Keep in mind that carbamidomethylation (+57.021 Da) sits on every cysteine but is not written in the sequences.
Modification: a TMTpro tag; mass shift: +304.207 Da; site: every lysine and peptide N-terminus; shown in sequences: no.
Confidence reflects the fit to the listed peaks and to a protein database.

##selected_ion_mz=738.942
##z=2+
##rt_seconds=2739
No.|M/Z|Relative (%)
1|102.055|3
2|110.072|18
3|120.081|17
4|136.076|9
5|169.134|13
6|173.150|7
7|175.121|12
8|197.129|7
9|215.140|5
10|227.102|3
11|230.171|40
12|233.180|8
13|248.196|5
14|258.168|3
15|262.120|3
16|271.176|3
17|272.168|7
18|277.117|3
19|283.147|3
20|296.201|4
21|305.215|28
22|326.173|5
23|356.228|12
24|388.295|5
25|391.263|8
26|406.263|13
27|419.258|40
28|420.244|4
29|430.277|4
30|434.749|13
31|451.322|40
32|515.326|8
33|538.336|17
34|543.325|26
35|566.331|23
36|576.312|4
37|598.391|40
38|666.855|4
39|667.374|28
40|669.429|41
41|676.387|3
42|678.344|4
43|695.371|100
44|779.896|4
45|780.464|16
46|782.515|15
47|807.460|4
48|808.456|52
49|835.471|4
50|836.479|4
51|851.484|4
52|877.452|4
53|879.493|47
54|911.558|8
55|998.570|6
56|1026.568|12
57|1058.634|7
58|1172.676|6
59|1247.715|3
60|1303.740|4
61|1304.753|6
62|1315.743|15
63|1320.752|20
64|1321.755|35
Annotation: 451.322: y1+ +K | 598.391: y2+ +F | 669.429: y3+ +A | 782.515: y4+ +I | 911.558: y5+ +E | 1058.634: y6+ +F | 419.258: b1+ +N | 566.331: b2+ +F | 695.371: b3+ +E | 808.456: b4+ +I | 879.493: b5+ +A | 1026.568: b6+ +F | 678.344: b3-NH3+ | 391.263: a1+ | 538.336: a2+ | 667.374: a3+ | 780.464: a4+ | 998.570: a6+ | 102.055: immonium E | 120.081: immonium F | 305.215: whole tag
Plausible peptides: {"NFEIAFK": "very strong"}
Elemental formula: C58[13C]14H111N11[15N]4O17
Intensity explained: 60%
Protein match: Calcium uptake protein 1, mitochondrial (Micu1, Q8VCX5)
Location: 224-230
Taxon: Mus musculus
Precursor neutral mass: 1475.869 Da
Residues the ladder does not order: none

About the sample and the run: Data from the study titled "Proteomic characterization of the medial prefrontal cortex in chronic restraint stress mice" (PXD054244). The biological material was derived from Mus musculus. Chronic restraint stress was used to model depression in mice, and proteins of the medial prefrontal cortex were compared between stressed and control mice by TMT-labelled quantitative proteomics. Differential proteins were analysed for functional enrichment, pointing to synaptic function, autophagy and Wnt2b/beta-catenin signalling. The sample: material: medial prefrontal cortex. Digestion protease: trypsin. Instrument | Orbitrap Fusion Lumos.